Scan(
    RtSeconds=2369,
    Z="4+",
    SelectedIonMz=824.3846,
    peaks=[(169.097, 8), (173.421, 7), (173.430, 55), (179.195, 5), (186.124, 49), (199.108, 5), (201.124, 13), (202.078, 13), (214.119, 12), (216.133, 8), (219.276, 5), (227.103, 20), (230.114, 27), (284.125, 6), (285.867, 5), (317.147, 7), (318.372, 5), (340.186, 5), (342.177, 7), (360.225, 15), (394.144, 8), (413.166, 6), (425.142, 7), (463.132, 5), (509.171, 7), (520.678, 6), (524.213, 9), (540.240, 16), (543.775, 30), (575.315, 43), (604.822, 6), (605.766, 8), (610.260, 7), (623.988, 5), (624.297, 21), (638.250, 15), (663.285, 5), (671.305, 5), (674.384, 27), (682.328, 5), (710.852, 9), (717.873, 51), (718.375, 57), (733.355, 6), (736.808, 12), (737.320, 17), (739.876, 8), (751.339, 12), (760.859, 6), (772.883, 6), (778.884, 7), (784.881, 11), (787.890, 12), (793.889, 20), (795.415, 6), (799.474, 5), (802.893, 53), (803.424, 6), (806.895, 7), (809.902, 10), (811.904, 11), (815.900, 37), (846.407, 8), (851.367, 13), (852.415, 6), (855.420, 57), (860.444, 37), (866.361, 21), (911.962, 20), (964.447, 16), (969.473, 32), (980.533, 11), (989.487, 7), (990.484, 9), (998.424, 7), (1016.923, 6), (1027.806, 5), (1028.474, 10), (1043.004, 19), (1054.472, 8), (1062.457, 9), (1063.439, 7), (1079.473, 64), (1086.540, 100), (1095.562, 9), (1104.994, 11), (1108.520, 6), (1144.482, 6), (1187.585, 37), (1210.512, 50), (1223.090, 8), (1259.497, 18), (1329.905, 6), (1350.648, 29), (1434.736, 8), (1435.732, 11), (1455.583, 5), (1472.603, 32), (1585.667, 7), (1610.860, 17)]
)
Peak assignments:
186.124: a2
199.108: TP internal
201.124: IS internal
214.119: b2
216.133: SK internal
227.103: PE internal
284.125: PEG internal
342.177: QGGV internal
360.225: y4
394.144: DMF internal
413.166: PEGE internal
425.142: DGDH internal
509.171: DMFD internal
540.240: b10^2
543.775: y11^2
575.315: y6
605.766: b11^2
610.260: a6
638.250: b6
674.384: y7
736.808: b13^2
737.320: b7
739.876: y14^2
802.893: y16-H2O^2
803.424: y8
811.904: y16^2
846.407: y17-H2O^2
851.367: b8
855.420: y17^2
860.444: y9
911.962: y18^2
964.447: b9
969.473: y19^2
989.487: y10
990.484: y10 iso1
1027.806: y29^3
1043.004: y20^2
1054.472: b19^2
1079.473: b10
1086.540: y11
1104.994: b20^2
1108.520: y21^2
1187.585: y12
1210.512: b11
1350.648: y13
1455.583: b13-NH3
1472.603: b13
Peptide call: NVDGDHVNLDMFDISGSKYTPEGEVSQGGVK
How sure: 99%
Elemental formula: C140H216N38O52S; Monoisotopic mass: 3293.5147 Da; Backbone bonds with an ion: 21 of 30; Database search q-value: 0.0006; Protein: Calcium-transporting ATPase (atp2a1l, A0A1S3NFL1); Observed mass: 3293.509 Da; Residues whose order the peaks leave open: N1-V2, D3-H6, G16-S17, S26-Q27, G28-K31

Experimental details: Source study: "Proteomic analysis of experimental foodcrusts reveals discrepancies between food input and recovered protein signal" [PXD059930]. Protease used: trypsin. Acquired on Orbitrap Fusion with HCD.